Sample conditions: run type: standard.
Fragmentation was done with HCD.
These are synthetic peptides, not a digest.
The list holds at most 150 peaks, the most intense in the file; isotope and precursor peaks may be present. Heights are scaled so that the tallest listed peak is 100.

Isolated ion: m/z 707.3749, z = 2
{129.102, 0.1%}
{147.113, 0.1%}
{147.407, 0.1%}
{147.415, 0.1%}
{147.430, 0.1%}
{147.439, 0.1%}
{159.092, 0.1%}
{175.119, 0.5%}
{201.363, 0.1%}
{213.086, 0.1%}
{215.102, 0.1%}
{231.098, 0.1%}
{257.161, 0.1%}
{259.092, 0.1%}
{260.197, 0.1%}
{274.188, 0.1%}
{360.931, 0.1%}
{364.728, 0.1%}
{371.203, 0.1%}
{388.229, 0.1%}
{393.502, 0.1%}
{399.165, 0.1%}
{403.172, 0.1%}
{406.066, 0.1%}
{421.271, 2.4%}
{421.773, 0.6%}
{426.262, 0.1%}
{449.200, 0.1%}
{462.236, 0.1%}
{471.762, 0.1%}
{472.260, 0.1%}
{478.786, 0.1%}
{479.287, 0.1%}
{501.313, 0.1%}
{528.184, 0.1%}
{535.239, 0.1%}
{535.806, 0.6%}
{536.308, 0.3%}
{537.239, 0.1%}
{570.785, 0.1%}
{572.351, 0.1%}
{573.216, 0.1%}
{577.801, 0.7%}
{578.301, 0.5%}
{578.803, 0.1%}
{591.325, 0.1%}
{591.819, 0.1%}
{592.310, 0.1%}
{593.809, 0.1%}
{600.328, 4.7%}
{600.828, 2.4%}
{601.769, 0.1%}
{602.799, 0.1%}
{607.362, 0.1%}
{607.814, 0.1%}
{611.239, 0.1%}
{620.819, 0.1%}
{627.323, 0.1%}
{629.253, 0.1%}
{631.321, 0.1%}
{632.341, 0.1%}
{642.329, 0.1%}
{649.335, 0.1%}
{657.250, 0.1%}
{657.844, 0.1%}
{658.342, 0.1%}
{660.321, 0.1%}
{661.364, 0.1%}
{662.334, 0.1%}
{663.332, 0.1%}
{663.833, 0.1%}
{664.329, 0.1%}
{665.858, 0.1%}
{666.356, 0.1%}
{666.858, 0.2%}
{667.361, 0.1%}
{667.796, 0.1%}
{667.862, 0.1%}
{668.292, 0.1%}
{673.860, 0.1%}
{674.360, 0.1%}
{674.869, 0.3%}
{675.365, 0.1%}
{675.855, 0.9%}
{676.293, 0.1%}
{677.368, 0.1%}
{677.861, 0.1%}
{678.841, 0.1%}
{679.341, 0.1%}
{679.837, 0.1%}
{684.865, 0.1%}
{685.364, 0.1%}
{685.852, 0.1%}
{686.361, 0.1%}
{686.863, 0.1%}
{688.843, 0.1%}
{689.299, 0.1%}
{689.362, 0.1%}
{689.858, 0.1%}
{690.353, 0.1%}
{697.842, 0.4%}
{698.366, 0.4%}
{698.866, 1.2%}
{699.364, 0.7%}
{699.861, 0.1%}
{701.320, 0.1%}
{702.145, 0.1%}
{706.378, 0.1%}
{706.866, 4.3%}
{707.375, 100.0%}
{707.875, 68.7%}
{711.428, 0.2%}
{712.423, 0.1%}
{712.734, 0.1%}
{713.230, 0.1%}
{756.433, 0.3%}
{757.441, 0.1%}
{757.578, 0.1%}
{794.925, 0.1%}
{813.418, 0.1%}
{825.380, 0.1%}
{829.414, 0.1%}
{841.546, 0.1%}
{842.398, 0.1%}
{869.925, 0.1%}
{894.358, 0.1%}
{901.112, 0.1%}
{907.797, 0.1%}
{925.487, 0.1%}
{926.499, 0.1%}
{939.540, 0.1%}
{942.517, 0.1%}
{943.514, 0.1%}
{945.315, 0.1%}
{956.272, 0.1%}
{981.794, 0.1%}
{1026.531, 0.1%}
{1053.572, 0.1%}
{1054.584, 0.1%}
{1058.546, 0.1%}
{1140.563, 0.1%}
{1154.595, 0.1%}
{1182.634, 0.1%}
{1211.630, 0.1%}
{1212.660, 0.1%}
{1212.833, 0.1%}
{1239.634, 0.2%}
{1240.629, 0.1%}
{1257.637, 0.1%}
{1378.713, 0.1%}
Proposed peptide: VDENDIRALNVR (99%)
Modified residues: none
Theoretical neutral mass: 1412.7372 Da
Intensity explained: 93%
Bond coverage: 11 of 11
Observed mass: 1412.735 Da
Explained peaks:
y_1 +R	175.119
y_2 +V	274.188
y_3 +N	388.229
y_4 +L	501.313
y_5 +A	572.351
y_6++ +R	364.728
y_7++ +I	421.271
y_8++ +D	478.786
y_9++ +N	535.806
y_10++ +E	600.328
y_11++ +D	657.844
b_2 +VD	215.102
b_5 +END	573.216
b_7 +IR	842.398
b_9 +AL	1026.531
b_10 +N	1140.563
b_10++	570.785
b_11 +V	1239.634
y_2-NH3	257.161
y_3-NH3	371.203
y_6-NH3	711.428
y_8-NH3	939.540
y_9-NH3	1053.572
y_10-H2O++	591.325
y_10-NH3++	591.819
y_11-NH3++	649.335
b_7-NH3	825.380
a_11	1211.630
precursor-H2O++	698.366
precursor-NH3++	698.866
precursor++	707.375
y_7++ 13C	421.773
y_8++ 13C	479.287
y_9++ 13C	536.308
y_10++ 13C	600.828
y_11++ 13C	658.342
precursor-NH3++ 13C	699.364
precursor-NH3++ 13C2	699.861
precursor++ 13C	707.875
y_9-NH3 13C	1054.584
b_11 13C	1240.629